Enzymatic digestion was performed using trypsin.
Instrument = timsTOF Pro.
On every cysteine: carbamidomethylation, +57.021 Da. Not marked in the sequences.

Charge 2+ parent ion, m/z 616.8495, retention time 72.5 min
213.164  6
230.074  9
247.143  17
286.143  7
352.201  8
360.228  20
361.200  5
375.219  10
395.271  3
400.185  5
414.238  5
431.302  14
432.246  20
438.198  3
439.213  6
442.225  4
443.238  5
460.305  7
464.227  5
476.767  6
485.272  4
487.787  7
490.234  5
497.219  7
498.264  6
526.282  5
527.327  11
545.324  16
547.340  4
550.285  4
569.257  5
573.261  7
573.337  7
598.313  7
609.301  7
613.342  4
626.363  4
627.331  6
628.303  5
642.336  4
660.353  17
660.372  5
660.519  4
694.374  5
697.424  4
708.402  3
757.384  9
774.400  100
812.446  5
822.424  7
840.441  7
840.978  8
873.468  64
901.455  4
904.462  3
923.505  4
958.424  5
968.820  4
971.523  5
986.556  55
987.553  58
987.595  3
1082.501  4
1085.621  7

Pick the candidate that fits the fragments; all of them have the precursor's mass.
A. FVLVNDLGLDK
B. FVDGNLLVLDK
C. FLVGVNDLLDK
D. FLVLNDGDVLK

(A)
Looking at matched b and y ions, we get 11 for A, 4 for B, 4 for C and 3 for D.

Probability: 0.99
Peak annotations: y3 +LDK 375.219 | y4 +G 432.246 | y5 +L 545.324 | y6 +D 660.353 | y7 +N 774.400 | y8 +V 873.468 | y9 +L 986.556 | y10 +V 1085.621 | b2 +FV 247.143 | b3 +L 360.228 | b5 +VN 573.337 | y4-H2O 414.238 | y5-H2O 527.327 | y6-H2O 642.336 | y7-NH3 757.384 | y9-NH3++ 485.272 | int. NDLG 400.185 | y9 iso1 987.553